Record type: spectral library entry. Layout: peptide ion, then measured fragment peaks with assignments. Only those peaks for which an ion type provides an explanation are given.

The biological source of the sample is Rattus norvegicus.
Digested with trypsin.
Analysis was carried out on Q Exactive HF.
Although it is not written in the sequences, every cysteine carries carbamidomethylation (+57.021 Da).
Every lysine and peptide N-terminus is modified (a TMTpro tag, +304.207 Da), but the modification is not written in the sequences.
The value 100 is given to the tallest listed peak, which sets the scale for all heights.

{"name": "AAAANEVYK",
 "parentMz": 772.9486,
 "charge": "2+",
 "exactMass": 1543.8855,
 "peakList": [[305.215,38,"whole tag"],[348.257,16,"a_1"],[376.252,58,"b_1"],[447.289,46,"b_2"],[451.320,75,"y_1"],[518.326,46,"b_3"],[589.364,40,"b_4"],[614.384,78,"y_2"],[703.407,33,"b_5"],[713.453,36,"y_3"],[804.455,14,"a_6"],[832.449,100,"b_6"],[842.494,18,"y_4"],[931.518,38,"b_7"],[956.538,15,"y_5"],[957.542,16,"y_5 M+1"],[1027.575,35,"y_6"],[1094.582,41,"b_8"],[1098.614,21,"y_7"],[1169.649,31,"y_8"]]}
ID confidence: confident, 99%